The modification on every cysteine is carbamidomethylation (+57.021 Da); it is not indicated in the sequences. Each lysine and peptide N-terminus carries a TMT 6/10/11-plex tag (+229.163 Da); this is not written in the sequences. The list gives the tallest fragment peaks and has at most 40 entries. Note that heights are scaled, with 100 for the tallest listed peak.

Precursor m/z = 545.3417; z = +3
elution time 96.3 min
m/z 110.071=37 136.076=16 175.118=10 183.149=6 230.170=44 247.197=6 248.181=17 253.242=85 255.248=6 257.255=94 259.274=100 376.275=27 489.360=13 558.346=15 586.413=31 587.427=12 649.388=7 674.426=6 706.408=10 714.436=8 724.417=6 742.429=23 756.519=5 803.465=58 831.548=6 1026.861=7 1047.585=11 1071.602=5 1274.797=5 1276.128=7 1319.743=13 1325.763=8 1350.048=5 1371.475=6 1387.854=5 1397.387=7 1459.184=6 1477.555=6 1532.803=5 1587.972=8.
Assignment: KLMPGCIK (99%)
Formula: C65[13C]12H135N14[15N]3O16S2; Calculated mass: 1633.0028 Da; Precursor error: +0.3 ppm; Bonds covered: 6 of 7; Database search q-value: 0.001; From protein: Transgelin (MGAL_10B015749, A0A8B6CXE7); Protein positions: 47-54; Organism: Mytilus galloprovincialis
Fragment ions: 803.465 y5, 230.170 cleaved tag, 376.275 y1, 489.360 y2, 587.427 b1, 1047.585 y7, 706.408 y4, 649.388 y3, 831.548 b3

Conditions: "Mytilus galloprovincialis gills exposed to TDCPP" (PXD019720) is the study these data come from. Organism of origin: Mytilus galloprovincialis. Conditions of this sample: run type: fraction series; material: gills; mixed conditions: control, solvent control (acetone) and TDCPP 10 µg/L at 7 and 28 days; extract: high pH reversed-phase peptide fraction; fraction: fraction 8. Peptides were generated by digestion with trypsin. Measurements were performed with LTQ Orbitrap Elite as the instrument.